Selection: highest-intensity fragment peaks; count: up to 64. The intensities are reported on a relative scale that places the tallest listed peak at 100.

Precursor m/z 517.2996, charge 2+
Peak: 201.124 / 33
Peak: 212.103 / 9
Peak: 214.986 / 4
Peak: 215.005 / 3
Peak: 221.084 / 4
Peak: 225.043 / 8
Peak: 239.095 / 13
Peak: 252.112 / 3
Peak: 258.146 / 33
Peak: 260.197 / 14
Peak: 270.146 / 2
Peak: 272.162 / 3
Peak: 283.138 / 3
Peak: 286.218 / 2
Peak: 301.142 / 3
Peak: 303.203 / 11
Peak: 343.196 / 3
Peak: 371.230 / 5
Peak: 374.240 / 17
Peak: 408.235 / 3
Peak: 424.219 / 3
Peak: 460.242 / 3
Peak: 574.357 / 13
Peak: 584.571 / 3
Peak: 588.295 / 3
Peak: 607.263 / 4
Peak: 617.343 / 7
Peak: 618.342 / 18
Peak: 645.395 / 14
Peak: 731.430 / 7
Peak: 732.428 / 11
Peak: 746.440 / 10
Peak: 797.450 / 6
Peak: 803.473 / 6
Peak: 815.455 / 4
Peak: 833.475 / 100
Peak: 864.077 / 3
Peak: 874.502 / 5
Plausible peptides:
1) TVSTAK(lac)AGVK (medium, 75%)
2) another sequence or form (very low, 25%)
Measured neutral mass: 1032.585 Da
Matched peaks:
201.12: b2
270.15: b3-18
272.16: internal AK(lac)
303.20: y3
343.20: internal AK(lac)A
374.24: y4
408.24: y8-18^2
460.24: b5
574.36: y5
645.40: y6
746.44: y7
833.48: y8

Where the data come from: The analysed material came from Homo sapiens. Conditions of this sample: strain: HepG2; material: cells; health: hepatoblastoma; genotype: wild type; extract: lysine lactylation peptide enrichment (pan anti-Kla). Protease for the digest: trypsin. Spectra were acquired by HCD fragmentation; the instrument was Q Exactive HF.